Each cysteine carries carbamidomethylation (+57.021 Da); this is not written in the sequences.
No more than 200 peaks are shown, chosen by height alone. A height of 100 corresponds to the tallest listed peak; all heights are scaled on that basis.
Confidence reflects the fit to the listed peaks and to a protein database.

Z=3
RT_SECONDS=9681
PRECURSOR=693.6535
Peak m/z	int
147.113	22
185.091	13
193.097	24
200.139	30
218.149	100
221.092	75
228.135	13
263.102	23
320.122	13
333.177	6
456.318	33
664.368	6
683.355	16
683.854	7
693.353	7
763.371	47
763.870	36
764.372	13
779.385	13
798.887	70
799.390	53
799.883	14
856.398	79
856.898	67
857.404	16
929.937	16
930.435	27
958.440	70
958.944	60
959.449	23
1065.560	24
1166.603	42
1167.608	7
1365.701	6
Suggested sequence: YGFDACAQTSAKDFLADAK 99%
Theoretical neutral mass: 2077.9415 Da | Share of listed intensity explained: 93% | Bond coverage: 13 of 18 | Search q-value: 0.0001 | From protein: Mannose/glucose ABC transporter, glucose-binding periplasmic protein (gtsA, Q88P38) | Protein positions: 358-376 | Organism: Pseudomonas putida | Measured neutral mass: 2077.939 Da | Order not shown by the fragments: A7-Q8, S10-K12, F14-A16
Marked peaks: 147.113 = y1+, 193.097 = a2+, 200.139 = y2-H2O+, 218.149 = y2+, 221.092 = b2+, 263.102 = int FD, 320.122 = int GFD, 333.177 = y3+, 664.368 = y6+, 683.355 = y13++, 683.854 = y13++ 13C, 763.371 = y14++, 763.870 = y14++ 13C, 764.372 = y14++ 13C2, 779.385 = y7+, 798.887 = y15++, 799.390 = y15++ 13C, 856.398 = y16++, 856.898 = y16++ 13C, 857.404 = y16++ 13C2, 929.937 = y17++, 930.435 = y17++ 13C, 958.440 = y18++, 958.944 = y18++ 13C, 959.449 = y18++ 13C2, 1065.560 = y10+, 1166.603 = y11+, 1167.608 = y11+ 13C, 1365.701 = y13+

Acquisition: Taxon: Pseudomonas putida KT2440. Conditions of this sample: strain: PaW85 (KT2440 isogenic); material: whole cells; genotype: truA deletion; medium: M9 glucose + casamino acids; time: mid-log phase. The proteins were cleaved with trypsin. For these measurements the instrument was LTQ Orbitrap XL.